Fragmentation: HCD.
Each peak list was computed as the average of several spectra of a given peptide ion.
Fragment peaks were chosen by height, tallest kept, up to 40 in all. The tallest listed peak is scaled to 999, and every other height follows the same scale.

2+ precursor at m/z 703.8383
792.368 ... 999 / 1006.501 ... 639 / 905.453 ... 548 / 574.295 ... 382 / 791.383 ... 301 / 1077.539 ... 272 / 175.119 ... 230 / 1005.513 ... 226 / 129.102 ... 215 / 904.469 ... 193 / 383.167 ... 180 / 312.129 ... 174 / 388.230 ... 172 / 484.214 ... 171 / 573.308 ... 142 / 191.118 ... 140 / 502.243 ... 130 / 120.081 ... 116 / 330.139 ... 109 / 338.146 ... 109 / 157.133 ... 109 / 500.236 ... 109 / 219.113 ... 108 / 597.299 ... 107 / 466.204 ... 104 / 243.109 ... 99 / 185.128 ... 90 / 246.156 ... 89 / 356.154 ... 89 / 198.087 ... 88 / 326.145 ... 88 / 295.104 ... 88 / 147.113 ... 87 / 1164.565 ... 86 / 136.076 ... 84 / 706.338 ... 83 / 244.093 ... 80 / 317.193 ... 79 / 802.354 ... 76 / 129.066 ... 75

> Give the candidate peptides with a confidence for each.
1. AGGGSATLSMGQ(deam)AAAR	99%

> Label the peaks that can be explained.
129.066 -> b2 | 175.119 -> y1 | 243.109 -> b4 | 246.156 -> y2 | 312.129 -> b5-H2O | 317.193 -> y3 | 330.139 -> b5 | 383.167 -> b6-H2O | 388.230 -> y4 | 484.214 -> b7-H2O | 574.295 -> y6 | 597.299 -> b8-H2O | 792.368 -> y8 | 905.453 -> y9 | 1006.501 -> y10 | 1077.539 -> y11 | 1164.565 -> y12